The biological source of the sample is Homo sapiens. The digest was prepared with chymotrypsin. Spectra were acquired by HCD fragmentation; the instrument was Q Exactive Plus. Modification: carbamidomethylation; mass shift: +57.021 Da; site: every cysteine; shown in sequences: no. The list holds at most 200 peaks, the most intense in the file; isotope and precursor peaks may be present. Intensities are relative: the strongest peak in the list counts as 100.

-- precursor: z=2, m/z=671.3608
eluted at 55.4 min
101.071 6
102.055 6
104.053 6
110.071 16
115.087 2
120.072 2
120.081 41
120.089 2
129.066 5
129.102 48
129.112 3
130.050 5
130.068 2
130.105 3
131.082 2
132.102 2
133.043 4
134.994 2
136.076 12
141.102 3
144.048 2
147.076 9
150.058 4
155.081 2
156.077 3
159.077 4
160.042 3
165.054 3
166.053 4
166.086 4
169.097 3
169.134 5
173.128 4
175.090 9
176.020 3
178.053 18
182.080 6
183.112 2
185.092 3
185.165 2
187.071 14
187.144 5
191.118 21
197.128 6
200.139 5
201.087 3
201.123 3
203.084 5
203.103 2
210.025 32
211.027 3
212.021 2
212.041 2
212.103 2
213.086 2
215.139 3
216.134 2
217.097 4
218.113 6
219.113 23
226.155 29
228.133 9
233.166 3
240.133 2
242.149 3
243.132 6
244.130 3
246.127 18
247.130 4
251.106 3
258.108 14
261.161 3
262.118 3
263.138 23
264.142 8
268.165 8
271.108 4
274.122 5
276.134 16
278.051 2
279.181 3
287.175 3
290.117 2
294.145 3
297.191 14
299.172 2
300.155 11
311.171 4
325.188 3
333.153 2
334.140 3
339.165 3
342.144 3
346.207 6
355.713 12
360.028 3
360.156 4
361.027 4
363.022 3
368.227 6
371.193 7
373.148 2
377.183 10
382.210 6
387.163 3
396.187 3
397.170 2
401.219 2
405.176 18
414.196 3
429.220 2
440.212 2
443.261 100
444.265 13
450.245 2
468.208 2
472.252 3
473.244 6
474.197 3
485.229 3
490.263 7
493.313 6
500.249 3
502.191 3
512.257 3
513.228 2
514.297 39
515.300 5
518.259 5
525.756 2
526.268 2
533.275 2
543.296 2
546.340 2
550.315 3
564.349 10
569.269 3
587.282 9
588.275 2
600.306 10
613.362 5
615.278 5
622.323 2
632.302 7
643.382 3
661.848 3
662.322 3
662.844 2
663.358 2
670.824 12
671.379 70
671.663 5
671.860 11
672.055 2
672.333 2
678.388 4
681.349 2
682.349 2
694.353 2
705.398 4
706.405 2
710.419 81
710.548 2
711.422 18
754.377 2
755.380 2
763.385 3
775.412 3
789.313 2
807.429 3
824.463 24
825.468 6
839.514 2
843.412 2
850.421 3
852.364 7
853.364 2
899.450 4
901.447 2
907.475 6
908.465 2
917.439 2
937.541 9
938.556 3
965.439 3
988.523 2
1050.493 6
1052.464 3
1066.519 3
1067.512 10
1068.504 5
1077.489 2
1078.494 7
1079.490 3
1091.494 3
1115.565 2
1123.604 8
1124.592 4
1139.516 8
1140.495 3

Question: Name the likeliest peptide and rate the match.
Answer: FAGELNPVAPKAQ [99%]

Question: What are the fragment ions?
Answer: 101.071 immonium Q, 102.055 immonium E, 120.081 immonium F, 129.066 y1-H2O+, 130.050 y1-NH3+, 141.102 int AP-CO, 147.076 y1+, 159.077 int GE-CO, 169.097 int AP, 169.134 int PV-CO, 187.071 int GE, 191.118 a2+, 197.128 int PV, 200.139 int KA, 201.087 y2-NH3+, 212.103 int NP, 215.139 int EL-CO, 218.113 y2+, 219.113 b2+, 226.155 int PK, 228.133 int LN, 243.132 int EL, 258.108 int AGE, 268.165 int PVA, 276.134 b3+, 297.191 int APK, 300.155 int GEL, 311.171 int NPV, 325.188 int LNP, 346.207 y3+, 355.713 y7++, 368.227 int APKA, 371.193 int AGEL, 377.183 a4+, 382.210 int NPVA, 387.163 b4-H2O+, 405.176 b4+, 414.196 int GELN, 443.261 y4+, 444.265 y4+ iso1, 490.263 a5+, 493.313 int PVAPK, 500.249 b5-H2O+, 514.297 y5+, 515.300 y5+ iso1, 518.259 b5+, 564.349 int PVAPKA, 613.362 y6+, 615.278 b6-NH3+, 632.302 b6+, 710.419 y7+, 711.422 y7+ iso1, 807.429 y8-NH3+, 824.463 y8+, 825.468 y8+ iso1, 899.450 b9+, 937.541 y9+, 1123.604 y11+

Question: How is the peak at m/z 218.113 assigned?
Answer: The ion observed at m/z 218.113 is y2+. It represents the last 2 residues (AQ), charge 1+.